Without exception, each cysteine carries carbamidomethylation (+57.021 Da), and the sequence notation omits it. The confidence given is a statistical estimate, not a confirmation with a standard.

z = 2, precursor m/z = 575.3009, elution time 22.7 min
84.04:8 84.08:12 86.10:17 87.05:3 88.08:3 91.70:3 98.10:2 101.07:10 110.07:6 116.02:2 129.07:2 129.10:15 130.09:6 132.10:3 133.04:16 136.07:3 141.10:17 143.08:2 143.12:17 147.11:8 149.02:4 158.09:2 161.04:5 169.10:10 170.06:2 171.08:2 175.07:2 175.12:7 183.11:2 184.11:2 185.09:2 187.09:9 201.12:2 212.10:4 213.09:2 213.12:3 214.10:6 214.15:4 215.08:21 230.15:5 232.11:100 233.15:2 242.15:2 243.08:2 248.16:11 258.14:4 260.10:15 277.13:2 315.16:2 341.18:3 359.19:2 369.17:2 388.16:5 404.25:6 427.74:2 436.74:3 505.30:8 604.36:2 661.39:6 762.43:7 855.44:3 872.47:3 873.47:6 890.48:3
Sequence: CVQTGVTGVTK
Assignment confidence: near certain, 99%
Calculated mass: 1148.5860 Da
Bond coverage: 8 of 10
Measured neutral mass: 1148.587 Da
Cleavage: one end was not made by the enzyme
Stretches of unproven order: C1-V2, G8-V9
Ions assigned:
84.04 8 Q-NH3 immonium
84.08 12 K-NH3 immonium
86.10 17 n/a
87.05 3 n/a
88.08 3 n/a
91.70 3 n/a
98.10 2 n/a
101.07 10 Q immonium
110.07 6 n/a
116.02 2 n/a
129.07 2 n/a
129.10 15 y(1)-H2O
130.09 6 y(1)-NH3
132.10 3 n/a
133.04 16 a(1)
136.07 3 n/a
141.10 17 n/a
143.08 2 n/a
143.12 17 n/a
147.11 8 y(1)
149.02 4 n/a
158.09 2 n/a
161.04 5 n/a
169.10 10 n/a
170.06 2 n/a
171.08 2 n/a
175.07 2 n/a
175.12 7 n/a
183.11 2 int. VT-H2O
184.11 2 n/a
185.09 2 n/a
187.09 9 n/a
201.12 2 int. VT
212.10 4 n/a
213.09 2 n/a
213.12 3 n/a
214.10 6 n/a
214.15 4 n/a
215.08 21 n/a
230.15 5 y(2)-H2O
232.11 100 a(2)
233.15 2 n/a
242.15 2 n/a
243.08 2 n/a
248.16 11 y(2)
258.14 4 int. TGV
260.10 15 b(2)
277.13 2 n/a
315.16 2 int. GVTG
341.18 3 n/a
359.19 2 int. TGVT
369.17 2 n/a
388.16 5 b(3)
404.25 6 y(4)
427.74 2 n/a
436.74 3 y(9)-H2O(2+)
505.30 8 y(5)
604.36 2 y(6)
661.39 6 y(7)
762.43 7 y(8)
855.44 3 n/a
872.47 3 n/a
873.47 6 y(9)-NH3
890.48 3 n/a

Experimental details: Runs compare knockout and wild-type samples across two acquisition batches. The later batch pairs liver and lung samples from individual knockout and wild-type animals; the earlier batch splits samples into H and L groups. The digest was prepared with trypsin. Fragmentation was done with HCD.